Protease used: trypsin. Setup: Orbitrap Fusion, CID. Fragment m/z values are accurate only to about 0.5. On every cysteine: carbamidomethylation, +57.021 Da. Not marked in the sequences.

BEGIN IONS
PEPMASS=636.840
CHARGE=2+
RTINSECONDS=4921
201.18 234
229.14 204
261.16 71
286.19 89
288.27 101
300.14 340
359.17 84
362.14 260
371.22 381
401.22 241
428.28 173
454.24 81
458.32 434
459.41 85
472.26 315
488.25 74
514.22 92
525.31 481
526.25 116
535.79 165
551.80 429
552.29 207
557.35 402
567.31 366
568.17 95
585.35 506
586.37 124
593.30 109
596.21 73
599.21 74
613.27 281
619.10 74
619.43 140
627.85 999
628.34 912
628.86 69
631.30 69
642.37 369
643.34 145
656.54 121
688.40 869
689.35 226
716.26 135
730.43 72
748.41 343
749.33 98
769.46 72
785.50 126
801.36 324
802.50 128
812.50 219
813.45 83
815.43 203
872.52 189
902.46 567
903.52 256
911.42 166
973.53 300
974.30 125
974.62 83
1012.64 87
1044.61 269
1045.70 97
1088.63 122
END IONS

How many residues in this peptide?
The peptide has 12 residues.

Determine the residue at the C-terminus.
It is arginine (R).

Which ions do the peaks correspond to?
y2: 288.27
y4: 458.32
y5: 557.35
y6: 656.54
y7: 785.50
y10: 1088.63
y11++: 593.30
b3: 286.19
b5: 488.25
b7: 716.26
b8: 815.43
b6-H2O: 599.21
y3 or b4: 401.22
y8 or b9: 872.52
precursor-H2O++: 627.85
y4 iso1: 459.41

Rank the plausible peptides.
SPTDSEVVGLLR
Estimated confidence: very strong, 99%